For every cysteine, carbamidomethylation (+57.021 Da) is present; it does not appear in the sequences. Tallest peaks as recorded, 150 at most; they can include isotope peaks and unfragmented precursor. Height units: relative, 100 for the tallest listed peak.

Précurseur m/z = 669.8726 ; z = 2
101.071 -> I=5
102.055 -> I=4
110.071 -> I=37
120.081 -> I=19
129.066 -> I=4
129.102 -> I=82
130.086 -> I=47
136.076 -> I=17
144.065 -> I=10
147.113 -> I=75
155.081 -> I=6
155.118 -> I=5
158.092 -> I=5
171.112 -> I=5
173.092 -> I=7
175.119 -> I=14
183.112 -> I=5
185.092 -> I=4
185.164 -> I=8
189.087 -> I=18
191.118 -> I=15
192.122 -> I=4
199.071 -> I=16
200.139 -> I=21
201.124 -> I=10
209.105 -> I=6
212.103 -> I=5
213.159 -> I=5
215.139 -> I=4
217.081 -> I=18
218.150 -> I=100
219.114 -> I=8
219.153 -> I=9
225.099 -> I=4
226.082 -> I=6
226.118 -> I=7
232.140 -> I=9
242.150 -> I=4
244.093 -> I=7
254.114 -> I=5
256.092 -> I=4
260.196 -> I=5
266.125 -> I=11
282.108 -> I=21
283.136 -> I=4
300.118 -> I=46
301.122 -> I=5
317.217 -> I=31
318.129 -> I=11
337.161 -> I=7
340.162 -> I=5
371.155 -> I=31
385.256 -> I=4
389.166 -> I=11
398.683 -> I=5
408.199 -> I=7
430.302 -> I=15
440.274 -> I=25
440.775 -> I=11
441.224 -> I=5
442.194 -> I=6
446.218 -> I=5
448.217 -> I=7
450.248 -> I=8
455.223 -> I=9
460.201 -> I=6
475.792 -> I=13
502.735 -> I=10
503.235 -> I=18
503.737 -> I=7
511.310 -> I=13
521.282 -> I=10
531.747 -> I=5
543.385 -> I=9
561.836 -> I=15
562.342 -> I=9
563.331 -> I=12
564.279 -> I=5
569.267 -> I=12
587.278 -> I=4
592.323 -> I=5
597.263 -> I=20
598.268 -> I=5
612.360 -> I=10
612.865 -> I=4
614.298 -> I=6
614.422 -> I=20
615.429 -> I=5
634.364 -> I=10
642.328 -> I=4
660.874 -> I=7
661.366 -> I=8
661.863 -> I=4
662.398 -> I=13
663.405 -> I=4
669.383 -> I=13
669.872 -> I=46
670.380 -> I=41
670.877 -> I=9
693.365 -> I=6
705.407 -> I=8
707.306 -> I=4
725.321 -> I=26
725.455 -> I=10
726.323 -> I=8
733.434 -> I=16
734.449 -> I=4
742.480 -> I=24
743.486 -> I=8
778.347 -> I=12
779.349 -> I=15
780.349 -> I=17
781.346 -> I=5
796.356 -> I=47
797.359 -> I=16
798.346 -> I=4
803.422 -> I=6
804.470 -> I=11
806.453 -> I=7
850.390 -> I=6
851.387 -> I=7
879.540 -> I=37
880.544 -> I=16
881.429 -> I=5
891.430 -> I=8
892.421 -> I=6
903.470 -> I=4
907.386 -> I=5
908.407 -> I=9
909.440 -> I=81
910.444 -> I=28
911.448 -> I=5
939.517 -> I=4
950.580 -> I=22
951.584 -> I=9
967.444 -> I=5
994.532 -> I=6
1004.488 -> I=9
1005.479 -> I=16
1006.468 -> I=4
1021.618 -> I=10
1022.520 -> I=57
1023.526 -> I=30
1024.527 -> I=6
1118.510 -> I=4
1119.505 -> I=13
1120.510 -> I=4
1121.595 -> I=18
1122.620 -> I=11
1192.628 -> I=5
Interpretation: DTTAAHQALLVAK
Reliability: very high
Mods: none | Mass error: +0.2 ppm | Source protein: Solute carrier family 12 member 7 (SLC12A7, Q9Y666) | Protein positions: 817-829 | Organism: Homo sapiens | Order taken from the database: none
Assignments: 218.15: y2 | 129.10: y1-18 | 909.44: b9 | 147.11: y1 | 1022.52: b10 | 130.09: y1-17 | 796.36: b8 | 669.87: parent^2 | 300.12: b3-18 | 670.38: parent^2 13C | 879.54: y8 | 110.07: Imm-H | 317.22: y3 | 371.16: b4-18 | 1023.53: b10 13C | 910.44: b9 13C | 725.32: b7 | 440.27: y8^2 | 742.48: y7 | 950.58: y9 | 200.14: y2-18 | 614.42: y6 | 597.26: b6 | 189.09: a2 | 1121.60: b11 | 217.08: b2 | 199.07: b2-18 | 797.36: b8 13C | 880.54: y8 13C | 430.30: y4 | 561.84: y11^2 | 511.31: y10^2 | 475.79: y9^2 | 778.35: b8-18 | 569.27: a6 | 389.17: b4 | 318.13: b3 | 440.78: y8^2 13C | 266.13: internal HQ | 1021.62: y10 | 612.36: y12^2 | 201.12: y2-17 | 725.46: y7-17 | 455.22: b9^2 | 219.15: y2 13C | 951.58: y9 13C | 543.39: y5 | 670.88: parent^2 13C2 | 562.34: y11^2 13C | 743.49: y7 13C | 891.43: b9-18 | 450.25: internal HQAL | 185.16: internal LV-28 | 726.32: b7 13C | 337.16: internal AHQ | 408.20: internal AAHQ | 173.09: internal TA | 209.11: internal AH | 460.20: b5 | 442.19: b5-18 | 1024.53: b10 13C2 | 892.42: b9-17 | 155.08: internal TA-18 | 994.53: a10 | 398.68: b8^2 | 213.16: internal LV | 911.45: b9 13C2 | 615.43: y6 13C | 171.11: internal VA | 301.12: b3-18 13C | 446.22: b9-18^2 | 598.27: b6 13C | 1192.63: b12 | 101.07: Imm-Q | 612.87: y12^2 13C | 707.31: b7-18

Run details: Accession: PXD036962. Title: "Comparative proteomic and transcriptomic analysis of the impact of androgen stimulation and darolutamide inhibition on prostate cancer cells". Derived from Homo sapiens. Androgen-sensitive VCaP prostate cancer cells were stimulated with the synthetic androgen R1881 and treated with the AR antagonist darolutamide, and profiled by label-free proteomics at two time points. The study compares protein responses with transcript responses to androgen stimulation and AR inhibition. VCaP cells lysed in 5% SDS, trypsin digestion (S-trap), high-pH reverse phase fractionation into 6 fractions, 2 h nanoLC-MS/MS on Q Exactive Plus, label-free quantification with MaxQuant. Conditions of this sample: strain: VCaP; material: prostate cancer cell line. Digested with trypsin. Mass spectrometer Q Exactive Plus, fragmentation HCD.